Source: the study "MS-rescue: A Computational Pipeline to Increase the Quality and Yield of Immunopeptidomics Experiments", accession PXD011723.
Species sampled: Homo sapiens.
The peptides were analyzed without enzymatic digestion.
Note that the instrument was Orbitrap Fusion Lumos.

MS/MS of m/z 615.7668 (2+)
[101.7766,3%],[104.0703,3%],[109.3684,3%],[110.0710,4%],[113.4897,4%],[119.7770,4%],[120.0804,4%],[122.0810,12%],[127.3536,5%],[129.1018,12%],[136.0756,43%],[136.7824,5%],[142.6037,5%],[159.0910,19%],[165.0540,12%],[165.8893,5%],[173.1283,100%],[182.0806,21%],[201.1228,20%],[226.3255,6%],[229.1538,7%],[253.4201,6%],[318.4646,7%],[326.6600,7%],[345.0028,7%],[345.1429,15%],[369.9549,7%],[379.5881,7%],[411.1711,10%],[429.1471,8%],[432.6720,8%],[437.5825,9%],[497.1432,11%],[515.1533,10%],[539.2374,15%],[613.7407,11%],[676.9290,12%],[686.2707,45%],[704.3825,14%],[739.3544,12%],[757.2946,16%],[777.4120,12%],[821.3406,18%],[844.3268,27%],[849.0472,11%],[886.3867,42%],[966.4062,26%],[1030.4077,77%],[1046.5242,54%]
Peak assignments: 110.0710 imm(H); 136.0756 imm(Y); 159.0910 imm(W); 173.1283 a2; 182.0806 y1; 201.1228 b2; 345.1429 y2; 539.2374 WSHQ internal; 739.3544 b6; 757.2946 y5; 844.3268 y6; 886.3867 b7; 966.4062 y7-CH4SO; 1030.4077 y7
Putative peptide: SIWSHQM[Oxidation]YY
Estimated confidence: very high
Elemental formula: C57H75N13O16S
Monoisotopic mass: 1229.5175 Da
Intensity explained: 55%
Cleavages seen: 6 of 8
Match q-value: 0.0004
Source protein: Transmembrane 9 superfamily member 2 (TM9SF2, Q99805)
Organism: Homo sapiens
Measured neutral mass: 1229.519 Da
Order taken from the database: S1-I2, H5-Q6